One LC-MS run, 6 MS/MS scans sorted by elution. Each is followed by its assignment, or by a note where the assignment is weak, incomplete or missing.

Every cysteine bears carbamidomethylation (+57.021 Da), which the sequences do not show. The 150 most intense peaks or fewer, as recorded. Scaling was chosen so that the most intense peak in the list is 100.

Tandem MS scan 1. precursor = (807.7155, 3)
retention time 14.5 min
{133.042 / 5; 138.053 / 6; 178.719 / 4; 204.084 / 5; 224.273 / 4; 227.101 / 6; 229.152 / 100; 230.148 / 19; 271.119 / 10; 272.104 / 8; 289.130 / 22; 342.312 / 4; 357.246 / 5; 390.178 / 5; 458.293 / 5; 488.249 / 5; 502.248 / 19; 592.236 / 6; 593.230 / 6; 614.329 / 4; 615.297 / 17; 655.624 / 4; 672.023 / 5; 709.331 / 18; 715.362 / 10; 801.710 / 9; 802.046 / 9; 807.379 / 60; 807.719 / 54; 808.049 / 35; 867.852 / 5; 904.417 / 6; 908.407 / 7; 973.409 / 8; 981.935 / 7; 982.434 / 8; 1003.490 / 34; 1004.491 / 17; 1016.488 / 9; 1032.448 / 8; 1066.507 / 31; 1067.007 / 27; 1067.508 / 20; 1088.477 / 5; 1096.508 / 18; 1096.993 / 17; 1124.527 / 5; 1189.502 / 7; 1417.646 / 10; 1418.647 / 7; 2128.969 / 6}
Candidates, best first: unassigned

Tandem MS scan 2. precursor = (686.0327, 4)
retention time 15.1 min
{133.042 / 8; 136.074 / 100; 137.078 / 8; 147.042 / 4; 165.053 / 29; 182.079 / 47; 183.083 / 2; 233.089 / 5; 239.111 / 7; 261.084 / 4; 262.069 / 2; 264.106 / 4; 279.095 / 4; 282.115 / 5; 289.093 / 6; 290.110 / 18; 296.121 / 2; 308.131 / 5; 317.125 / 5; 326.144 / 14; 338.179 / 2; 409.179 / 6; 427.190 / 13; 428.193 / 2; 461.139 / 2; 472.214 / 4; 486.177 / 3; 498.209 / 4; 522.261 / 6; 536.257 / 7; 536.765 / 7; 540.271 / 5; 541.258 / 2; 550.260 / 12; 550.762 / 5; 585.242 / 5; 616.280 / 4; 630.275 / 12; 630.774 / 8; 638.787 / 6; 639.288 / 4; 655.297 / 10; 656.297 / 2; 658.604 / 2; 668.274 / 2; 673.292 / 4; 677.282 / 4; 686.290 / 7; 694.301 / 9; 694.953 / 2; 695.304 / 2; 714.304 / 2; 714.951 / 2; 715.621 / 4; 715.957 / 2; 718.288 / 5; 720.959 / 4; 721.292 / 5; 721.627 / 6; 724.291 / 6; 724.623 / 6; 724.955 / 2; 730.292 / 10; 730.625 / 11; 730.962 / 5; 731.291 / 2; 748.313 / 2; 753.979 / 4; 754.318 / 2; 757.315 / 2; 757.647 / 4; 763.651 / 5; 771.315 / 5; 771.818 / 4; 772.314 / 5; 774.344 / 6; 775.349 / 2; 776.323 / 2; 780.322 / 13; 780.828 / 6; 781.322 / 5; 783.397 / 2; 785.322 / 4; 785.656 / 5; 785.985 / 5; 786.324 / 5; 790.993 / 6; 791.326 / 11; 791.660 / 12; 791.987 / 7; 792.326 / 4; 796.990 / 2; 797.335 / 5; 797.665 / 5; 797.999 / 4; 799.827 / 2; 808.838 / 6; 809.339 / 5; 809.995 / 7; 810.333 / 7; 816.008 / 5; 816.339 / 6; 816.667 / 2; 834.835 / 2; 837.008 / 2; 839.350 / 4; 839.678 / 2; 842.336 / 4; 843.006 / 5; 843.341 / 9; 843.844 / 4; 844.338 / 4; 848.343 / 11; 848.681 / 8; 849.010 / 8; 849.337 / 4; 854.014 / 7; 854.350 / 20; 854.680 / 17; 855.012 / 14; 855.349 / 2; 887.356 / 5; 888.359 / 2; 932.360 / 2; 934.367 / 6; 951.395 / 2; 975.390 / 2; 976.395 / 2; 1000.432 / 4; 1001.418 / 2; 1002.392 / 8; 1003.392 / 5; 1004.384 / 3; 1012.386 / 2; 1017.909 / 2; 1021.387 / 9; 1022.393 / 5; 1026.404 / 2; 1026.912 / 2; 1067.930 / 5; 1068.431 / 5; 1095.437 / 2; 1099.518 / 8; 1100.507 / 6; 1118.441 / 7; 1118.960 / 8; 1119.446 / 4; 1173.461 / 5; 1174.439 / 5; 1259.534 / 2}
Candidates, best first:
- STHTLDKCGVCQGDGSSCTHVTGNY 99%
Bonds covered: 18 of 24; Taxon: Mus musculus
Matched peaks: {"182.079": "y1", "296.121": "y2", "951.395": "y8", "326.144": "b3", "427.190": "b4", "540.271": "b5", "655.297": "b6", "783.397": "b7", "472.214": "b8²⁺", "1000.432": "b9", "1099.518": "b10", "550.260": "b10²⁺", "1259.534": "b11", "630.275": "b11²⁺", "694.301": "b12²⁺", "780.322": "b14²⁺", "808.838": "b15²⁺", "1026.404": "b19²⁺", "730.292": "b20³⁺", "796.990": "b22³⁺", "816.008": "b23³⁺", "854.014": "b24³⁺", "279.095": "y2-NH3", "673.292": "y6-NH3", "774.344": "y7-NH3", "934.367": "y8-NH3", "1021.387": "y9-NH3", "308.131": "b3-H2O", "409.179": "b4-H2O", "522.261": "b5-H2O", "541.258": "b10-H2O²⁺", "714.304": "b13-NH3²⁺", "771.315": "b14-H2O²⁺", "799.827": "b15-H2O²⁺", "843.341": "b16-H2O²⁺", "887.356": "b17-NH3²⁺", "1017.909": "b19-NH3²⁺", "239.111": "int(TH)", "289.093": "int(CQ)", "317.125": "int(CGV)", "338.179": "int(THV)", "461.139": "int(CQGD)", "498.209": "int(CTHV)", "133.042": "C(cam) immonium", "136.074": "Y immonium", "137.078": "Y immonium isotope", "183.083": "y1 isotope", "428.193": "b4 isotope", "550.762": "b10²⁺ isotope", "630.774": "b11²⁺ isotope", "656.297": "b6 isotope", "730.625": "b20³⁺ isotope", "730.962": "b20³⁺ 2nd isotope", "731.291": "b20³⁺ 3rd isotope", "771.818": "b14-H2O²⁺ isotope", "772.314": "b14-H2O²⁺ 2nd isotope", "775.349": "y7-NH3 isotope", "780.828": "b14²⁺ isotope", "809.339": "b15²⁺ isotope", "816.339": "b23³⁺ isotope", "816.667": "b23³⁺ 2nd isotope", "843.844": "b16-H2O²⁺ isotope", "854.350": "b24³⁺ isotope", "854.680": "b24³⁺ 2nd isotope", "855.012": "b24³⁺ 3rd isotope", "1022.393": "y9-NH3 isotope", "1026.912": "b19²⁺ isotope"}

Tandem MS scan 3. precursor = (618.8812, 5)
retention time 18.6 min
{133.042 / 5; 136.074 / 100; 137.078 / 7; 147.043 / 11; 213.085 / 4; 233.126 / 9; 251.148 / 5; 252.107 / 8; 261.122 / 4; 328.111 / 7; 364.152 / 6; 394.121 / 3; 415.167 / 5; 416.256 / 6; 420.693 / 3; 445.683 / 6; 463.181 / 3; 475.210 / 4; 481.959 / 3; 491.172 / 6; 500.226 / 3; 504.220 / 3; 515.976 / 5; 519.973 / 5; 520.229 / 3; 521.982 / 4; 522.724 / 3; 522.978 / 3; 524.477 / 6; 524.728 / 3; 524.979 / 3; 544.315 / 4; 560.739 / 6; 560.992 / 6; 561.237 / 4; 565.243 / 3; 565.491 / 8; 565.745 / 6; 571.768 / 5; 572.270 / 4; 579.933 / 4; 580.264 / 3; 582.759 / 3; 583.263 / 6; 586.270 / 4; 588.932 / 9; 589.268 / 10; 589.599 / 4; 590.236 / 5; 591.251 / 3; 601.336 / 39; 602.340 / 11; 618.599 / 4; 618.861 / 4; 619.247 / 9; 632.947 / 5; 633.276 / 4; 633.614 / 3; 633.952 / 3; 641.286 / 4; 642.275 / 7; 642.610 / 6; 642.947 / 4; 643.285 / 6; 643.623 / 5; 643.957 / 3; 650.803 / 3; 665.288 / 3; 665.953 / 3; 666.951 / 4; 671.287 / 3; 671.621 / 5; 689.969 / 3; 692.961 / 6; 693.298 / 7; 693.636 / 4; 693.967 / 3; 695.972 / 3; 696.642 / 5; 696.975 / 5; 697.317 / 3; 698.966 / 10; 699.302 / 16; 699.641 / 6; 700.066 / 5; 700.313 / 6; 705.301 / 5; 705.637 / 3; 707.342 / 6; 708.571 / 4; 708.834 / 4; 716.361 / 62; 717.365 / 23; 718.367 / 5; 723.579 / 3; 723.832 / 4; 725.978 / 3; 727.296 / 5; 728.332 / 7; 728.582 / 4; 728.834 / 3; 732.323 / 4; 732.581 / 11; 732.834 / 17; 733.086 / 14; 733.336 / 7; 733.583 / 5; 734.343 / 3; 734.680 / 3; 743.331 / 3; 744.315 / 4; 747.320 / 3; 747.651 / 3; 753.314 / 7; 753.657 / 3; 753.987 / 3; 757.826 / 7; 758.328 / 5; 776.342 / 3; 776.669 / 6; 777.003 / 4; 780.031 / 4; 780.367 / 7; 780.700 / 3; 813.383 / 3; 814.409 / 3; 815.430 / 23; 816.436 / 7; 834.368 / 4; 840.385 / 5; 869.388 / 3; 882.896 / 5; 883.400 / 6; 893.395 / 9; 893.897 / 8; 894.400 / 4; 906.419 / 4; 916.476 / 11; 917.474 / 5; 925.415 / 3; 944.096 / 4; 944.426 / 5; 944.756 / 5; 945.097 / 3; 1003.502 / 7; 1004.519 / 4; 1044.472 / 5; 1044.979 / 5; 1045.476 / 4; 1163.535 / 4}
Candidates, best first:
- YPDDYVHISSKPCDLHCSTVDGQRQL 99%
Bonds covered: 17 of 25; Taxon: Mus musculus
Matched peaks: {"416.256": "y3", "544.315": "y4", "601.336": "y5", "716.361": "y6", "815.430": "y7", "916.476": "y8", "1003.502": "y9", "1163.535": "y10", "650.803": "y11²⁺", "707.342": "y12²⁺", "893.395": "y15²⁺", "1044.472": "y18²⁺", "780.031": "y20³⁺", "944.096": "y24³⁺", "586.270": "y25⁵⁺", "261.122": "b2", "491.172": "b4", "445.683": "b7²⁺", "233.126": "a2", "463.181": "a4", "213.085": "int(PD)", "251.148": "int(HI)", "328.111": "int(PDD)", "394.121": "int(DDY)", "590.236": "int(PDDYV)", "727.296": "int(PDDYVH)", "133.042": "C(cam) immonium", "136.074": "Y immonium", "137.078": "Y immonium isotope", "602.340": "y5 isotope", "717.365": "y6 isotope", "718.367": "y6 2nd isotope", "780.367": "y20³⁺ isotope", "780.700": "y20³⁺ 2nd isotope", "816.436": "y7 isotope", "893.897": "y15²⁺ isotope", "894.400": "y15²⁺ 2nd isotope", "917.474": "y8 isotope", "944.426": "y24³⁺ isotope", "944.756": "y24³⁺ 2nd isotope", "945.097": "y24³⁺ 3rd isotope", "1044.979": "y18²⁺ isotope", "1045.476": "y18²⁺ 2nd isotope"}

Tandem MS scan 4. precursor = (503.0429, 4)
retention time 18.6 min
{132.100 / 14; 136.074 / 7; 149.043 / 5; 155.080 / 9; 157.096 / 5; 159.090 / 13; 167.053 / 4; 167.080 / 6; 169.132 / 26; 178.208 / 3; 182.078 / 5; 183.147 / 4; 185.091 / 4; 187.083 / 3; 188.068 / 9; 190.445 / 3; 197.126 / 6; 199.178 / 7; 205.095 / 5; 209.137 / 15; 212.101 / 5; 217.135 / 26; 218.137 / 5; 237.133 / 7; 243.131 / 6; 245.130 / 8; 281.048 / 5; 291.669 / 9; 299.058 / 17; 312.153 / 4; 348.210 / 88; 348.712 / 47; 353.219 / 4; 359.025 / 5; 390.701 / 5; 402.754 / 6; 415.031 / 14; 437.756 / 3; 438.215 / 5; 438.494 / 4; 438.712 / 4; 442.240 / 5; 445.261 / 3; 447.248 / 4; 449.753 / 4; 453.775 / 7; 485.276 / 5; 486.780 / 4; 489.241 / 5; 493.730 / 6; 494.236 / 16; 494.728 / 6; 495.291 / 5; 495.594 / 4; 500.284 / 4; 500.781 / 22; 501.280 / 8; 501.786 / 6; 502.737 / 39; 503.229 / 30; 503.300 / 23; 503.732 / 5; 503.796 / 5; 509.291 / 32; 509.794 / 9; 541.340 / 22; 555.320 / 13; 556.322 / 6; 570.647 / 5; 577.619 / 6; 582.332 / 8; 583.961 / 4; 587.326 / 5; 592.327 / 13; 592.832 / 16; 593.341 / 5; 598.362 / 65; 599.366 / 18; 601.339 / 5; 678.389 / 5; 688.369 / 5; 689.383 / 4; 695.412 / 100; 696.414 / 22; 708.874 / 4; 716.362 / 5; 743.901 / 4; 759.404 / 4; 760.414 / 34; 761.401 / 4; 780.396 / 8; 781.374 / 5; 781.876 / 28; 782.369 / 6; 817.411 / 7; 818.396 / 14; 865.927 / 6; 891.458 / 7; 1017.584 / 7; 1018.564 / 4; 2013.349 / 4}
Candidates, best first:
- HVGKTPIVGQPSIPGGPVRL 90%
Bonds covered: 8 of 19; Taxon: Bos taurus
Matched peaks: {"132.100": "y1", "541.340": "y5", "598.362": "y6", "695.412": "y7", "348.210": "y7²⁺", "237.133": "b2", "445.261": "b9²⁺", "1017.584": "b10", "509.291": "b10²⁺", "601.339": "b12²⁺", "678.389": "y7-NH3", "500.284": "b10-H2O²⁺", "500.781": "b10-NH3²⁺", "592.327": "b12-H2O²⁺", "209.137": "a2", "155.080": "int(PG)", "157.096": "int(VG)", "167.080": "int(PS-H2O)", "169.132": "int(PV-CO)", "185.091": "int(PS)", "197.126": "int(PV)", "212.101": "int(PGG)", "495.291": "int(PIVGQ)", "348.712": "y7²⁺ isotope", "501.280": "b10-NH3²⁺ isotope", "501.786": "b10-NH3²⁺ 2nd isotope", "509.794": "b10²⁺ isotope", "592.832": "b12-H2O²⁺ isotope", "599.366": "y6 isotope", "696.414": "y7 isotope"}

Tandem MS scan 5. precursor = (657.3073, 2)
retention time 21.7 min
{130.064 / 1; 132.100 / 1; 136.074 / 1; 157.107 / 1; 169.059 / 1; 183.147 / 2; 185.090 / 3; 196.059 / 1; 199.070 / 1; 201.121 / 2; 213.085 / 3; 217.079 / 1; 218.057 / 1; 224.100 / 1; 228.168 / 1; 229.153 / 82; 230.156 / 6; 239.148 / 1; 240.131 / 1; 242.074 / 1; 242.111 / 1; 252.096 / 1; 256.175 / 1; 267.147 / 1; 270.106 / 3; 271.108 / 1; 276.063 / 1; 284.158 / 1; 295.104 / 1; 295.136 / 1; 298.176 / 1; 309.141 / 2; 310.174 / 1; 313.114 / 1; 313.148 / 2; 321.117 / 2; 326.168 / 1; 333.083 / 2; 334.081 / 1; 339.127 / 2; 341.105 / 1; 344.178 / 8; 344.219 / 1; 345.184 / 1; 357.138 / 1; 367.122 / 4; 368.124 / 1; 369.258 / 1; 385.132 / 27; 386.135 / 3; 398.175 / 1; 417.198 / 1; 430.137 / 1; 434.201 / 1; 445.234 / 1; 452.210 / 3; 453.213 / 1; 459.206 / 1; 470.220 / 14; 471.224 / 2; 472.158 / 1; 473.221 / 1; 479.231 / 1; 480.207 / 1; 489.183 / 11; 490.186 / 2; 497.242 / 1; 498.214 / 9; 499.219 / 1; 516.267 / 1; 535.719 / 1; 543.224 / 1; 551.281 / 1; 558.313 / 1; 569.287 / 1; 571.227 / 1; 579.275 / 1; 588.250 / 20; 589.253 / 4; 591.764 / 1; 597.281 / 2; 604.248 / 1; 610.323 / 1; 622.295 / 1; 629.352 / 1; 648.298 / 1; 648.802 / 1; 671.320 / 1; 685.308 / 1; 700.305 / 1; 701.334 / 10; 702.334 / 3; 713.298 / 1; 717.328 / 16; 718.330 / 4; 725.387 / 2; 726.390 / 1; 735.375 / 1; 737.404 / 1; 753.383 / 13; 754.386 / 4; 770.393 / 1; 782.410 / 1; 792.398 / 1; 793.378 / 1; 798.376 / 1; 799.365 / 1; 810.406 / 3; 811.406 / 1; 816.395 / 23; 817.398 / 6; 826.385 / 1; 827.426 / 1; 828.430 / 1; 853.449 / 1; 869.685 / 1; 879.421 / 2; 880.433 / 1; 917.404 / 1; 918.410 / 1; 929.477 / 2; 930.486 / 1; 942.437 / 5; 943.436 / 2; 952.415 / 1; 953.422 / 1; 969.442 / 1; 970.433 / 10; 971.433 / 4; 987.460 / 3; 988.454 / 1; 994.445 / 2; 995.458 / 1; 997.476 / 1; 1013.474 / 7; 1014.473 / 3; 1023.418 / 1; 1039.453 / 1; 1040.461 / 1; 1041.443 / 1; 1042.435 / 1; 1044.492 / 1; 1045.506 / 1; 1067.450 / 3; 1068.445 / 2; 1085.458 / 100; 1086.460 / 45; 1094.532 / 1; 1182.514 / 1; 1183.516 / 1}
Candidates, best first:
- (-17.03)-QGTDIVRGCDPL 99%
Bonds covered: 10 of 11; Taxon: Mus musculus
Matched peaks: {"132.100": "y1", "229.153": "y2", "344.178": "y3", "717.328": "y6", "816.395": "y7", "929.477": "y8", "169.059": "b2", "270.106": "b3", "385.132": "b4", "498.214": "b5", "597.281": "b6", "753.383": "b7", "810.406": "b8", "970.433": "b9", "1085.458": "b10", "1182.514": "b11", "591.764": "b11²⁺", "326.168": "y3-H2O", "700.305": "y6-NH3", "799.365": "y7-NH3", "252.096": "b3-H2O", "367.122": "b4-H2O", "480.207": "b5-H2O", "579.275": "b6-H2O", "735.375": "b7-H2O", "792.398": "b8-H2O", "793.378": "b8-NH3", "952.415": "b9-H2O", "1067.450": "b10-H2O", "242.111": "a3", "357.138": "a4", "470.220": "a5", "569.287": "a6", "725.387": "a7", "782.410": "a8", "942.437": "a9", "648.298": "parent-H2O²⁺", "185.090": "int(DP-CO)", "199.070": "int(TD-H2O)", "213.085": "int(DP)", "217.079": "int(TD)", "218.057": "int(GC)", "256.175": "int(VR)", "276.063": "int(CD)", "333.083": "int(GCD)", "369.258": "int(IVR)", "430.137": "int(GCDP)", "473.221": "int(VRGC)", "489.183": "int(RGCD)", "230.156": "y2 isotope", "271.108": "b3 isotope", "345.184": "y3 isotope", "368.124": "b4-H2O isotope", "386.135": "b4 isotope", "471.224": "a5 isotope", "490.186": "int(RGCD) isotope", "499.219": "b5 isotope", "648.802": "parent-H2O²⁺ isotope", "718.330": "y6 isotope", "726.390": "a7 isotope", "754.386": "b7 isotope", "811.406": "b8 isotope", "817.398": "y7 isotope", "930.486": "y8 isotope", "943.436": "a9 isotope", "953.422": "b9-H2O isotope", "971.433": "b9 isotope", "1068.445": "b10-H2O isotope", "1086.460": "b10 isotope", "1183.516": "b11 isotope"}

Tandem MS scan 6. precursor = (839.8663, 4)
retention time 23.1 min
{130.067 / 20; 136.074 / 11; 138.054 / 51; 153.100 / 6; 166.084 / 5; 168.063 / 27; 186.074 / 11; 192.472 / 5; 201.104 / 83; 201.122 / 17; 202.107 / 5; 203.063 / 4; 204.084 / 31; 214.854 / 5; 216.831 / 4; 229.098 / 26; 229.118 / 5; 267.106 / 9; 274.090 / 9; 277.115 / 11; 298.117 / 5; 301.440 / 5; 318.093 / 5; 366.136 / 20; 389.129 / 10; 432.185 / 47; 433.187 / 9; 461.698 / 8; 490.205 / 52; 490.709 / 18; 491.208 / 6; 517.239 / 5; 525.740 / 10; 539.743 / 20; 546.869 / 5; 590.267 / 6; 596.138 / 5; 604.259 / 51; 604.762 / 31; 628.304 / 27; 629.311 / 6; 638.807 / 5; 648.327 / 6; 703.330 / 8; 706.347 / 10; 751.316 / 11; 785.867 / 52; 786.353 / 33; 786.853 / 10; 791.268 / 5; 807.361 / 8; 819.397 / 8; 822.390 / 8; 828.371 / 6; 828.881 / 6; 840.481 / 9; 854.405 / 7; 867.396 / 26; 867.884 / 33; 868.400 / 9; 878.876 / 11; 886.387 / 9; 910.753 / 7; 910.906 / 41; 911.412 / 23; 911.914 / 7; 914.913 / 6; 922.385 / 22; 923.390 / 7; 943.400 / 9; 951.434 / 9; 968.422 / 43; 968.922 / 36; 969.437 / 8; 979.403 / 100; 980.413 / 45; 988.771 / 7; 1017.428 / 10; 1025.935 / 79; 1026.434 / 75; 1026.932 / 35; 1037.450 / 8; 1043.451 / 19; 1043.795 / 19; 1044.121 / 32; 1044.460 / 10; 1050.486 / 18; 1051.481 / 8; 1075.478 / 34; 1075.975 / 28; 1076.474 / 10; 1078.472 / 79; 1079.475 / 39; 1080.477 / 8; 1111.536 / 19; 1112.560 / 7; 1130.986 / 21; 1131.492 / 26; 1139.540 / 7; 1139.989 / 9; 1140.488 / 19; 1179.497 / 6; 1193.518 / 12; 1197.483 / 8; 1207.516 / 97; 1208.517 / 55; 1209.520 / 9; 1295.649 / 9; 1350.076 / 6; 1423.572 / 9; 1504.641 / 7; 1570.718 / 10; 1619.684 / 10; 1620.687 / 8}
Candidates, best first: unidentified

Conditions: Organism(s): Mus musculus. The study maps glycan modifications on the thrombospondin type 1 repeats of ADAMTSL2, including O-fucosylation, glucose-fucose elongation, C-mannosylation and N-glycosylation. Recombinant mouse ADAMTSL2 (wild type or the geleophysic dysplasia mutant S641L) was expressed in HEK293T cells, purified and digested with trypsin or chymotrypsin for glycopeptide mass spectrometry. Proteins were subjected to digestion with chymotrypsin. Mass spectrometer Q Exactive, fragmentation HCD.